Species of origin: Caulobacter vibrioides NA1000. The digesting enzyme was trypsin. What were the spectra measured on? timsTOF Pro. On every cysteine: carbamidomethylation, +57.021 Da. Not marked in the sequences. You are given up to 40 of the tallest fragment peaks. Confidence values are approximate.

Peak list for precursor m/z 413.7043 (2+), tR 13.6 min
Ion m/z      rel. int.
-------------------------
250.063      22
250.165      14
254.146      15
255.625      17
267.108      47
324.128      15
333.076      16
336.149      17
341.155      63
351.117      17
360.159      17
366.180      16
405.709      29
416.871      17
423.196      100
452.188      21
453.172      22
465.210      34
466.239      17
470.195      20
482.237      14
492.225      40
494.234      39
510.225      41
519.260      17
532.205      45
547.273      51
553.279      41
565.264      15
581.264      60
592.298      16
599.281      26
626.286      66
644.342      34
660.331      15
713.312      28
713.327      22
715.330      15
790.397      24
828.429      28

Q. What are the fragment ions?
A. 267.108: b(2) +EH; 324.128: b(3) +G; 423.196: b(4) +V; 494.234: b(5) +A; 565.264: b(6) +A; 466.239: a(5)

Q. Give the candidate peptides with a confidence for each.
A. EHGVAADK
Posterior probability: 90%